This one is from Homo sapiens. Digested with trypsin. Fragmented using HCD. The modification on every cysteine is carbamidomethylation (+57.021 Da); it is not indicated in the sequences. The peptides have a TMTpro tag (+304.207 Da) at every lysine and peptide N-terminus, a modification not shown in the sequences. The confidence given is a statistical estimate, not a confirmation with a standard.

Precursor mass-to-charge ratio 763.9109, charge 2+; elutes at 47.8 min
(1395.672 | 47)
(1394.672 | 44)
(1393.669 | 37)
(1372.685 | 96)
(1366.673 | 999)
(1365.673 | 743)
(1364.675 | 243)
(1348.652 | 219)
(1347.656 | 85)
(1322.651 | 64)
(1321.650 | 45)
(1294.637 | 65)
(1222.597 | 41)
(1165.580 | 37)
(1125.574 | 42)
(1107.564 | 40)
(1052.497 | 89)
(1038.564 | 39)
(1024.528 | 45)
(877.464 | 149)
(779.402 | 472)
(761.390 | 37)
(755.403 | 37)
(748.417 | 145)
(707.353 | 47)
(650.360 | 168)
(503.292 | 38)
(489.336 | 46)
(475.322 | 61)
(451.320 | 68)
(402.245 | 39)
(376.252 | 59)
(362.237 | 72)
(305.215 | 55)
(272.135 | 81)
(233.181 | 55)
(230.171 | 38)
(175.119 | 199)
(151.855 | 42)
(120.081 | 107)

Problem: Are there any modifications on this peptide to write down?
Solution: No, nothing to report.

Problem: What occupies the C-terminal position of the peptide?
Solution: Arginine (R).

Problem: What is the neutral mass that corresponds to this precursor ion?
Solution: Subtract 1.00728 from the m/z and multiply the result by 2: 1525.807 Da.

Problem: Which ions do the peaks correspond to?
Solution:
120.081 F immonium
175.119 y1
272.135 y2-NH3
305.215 whole tag
362.237 b1
402.245 y3
475.322 b2
503.292 y4
650.360 y5
748.417 b5
755.403 precursor-NH3++
761.390 y6-H2O
779.402 y6
877.464 b6
1024.528 b7
1052.497 y9
1107.564 b8-H2O
1125.574 b8
1165.580 y10

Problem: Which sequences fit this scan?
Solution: GIGTDEFTLNR
Estimated probability: 99%